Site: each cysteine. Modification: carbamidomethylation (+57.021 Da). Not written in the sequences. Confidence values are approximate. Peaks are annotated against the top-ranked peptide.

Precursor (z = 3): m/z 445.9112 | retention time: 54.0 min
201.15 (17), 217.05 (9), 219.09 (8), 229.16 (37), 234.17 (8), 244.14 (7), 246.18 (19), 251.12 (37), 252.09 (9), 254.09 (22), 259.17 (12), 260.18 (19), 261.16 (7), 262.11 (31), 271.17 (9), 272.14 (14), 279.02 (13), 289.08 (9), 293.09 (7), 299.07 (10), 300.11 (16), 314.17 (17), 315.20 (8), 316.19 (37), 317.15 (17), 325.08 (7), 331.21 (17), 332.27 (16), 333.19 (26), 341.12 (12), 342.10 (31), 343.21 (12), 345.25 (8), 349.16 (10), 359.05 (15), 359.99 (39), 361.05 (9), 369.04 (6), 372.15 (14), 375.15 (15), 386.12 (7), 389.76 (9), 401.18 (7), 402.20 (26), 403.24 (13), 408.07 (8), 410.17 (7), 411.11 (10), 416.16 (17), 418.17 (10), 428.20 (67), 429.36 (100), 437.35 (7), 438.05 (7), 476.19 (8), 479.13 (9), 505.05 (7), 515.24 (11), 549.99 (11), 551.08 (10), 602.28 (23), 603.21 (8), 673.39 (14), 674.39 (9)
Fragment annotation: y2 = 260.18 | y3 = 331.21 | y4 = 402.20 | y5 = 515.24 | y7 = 673.39 | y9++ = 429.36 | b2 = 279.02 | b3 = 408.07 | b4 = 479.13 | b8++ = 411.11 | y3-NH3 = 314.17 | a2 = 251.12
Putative peptide: DYEAALASLAALK (prob. 99%)
Chemical formula: C60H98N14O20; Calculated monoisotopic mass: 1334.7082 Da; Error: +2.7 ppm; Explained intensity: 27%; Cleavages seen: 8 of 12; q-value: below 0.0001; Protein match: Glycine--tRNA ligase beta subunit (glyS, P54381); Position in protein: 621-633

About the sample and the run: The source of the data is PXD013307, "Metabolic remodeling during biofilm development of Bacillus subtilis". The sample was taken from Bacillus subtilis subsp. subtilis NCIB 3610 = ATCC 6051 = DSM 10. Experimental condition: strain: NCIB 3610; material: pellicle biofilm cells; time: 28 h. Proteins were subjected to digestion with trypsin. For these spectra the fragmentation method was HCD. Fragment m/z values are accurate only to about 0.5.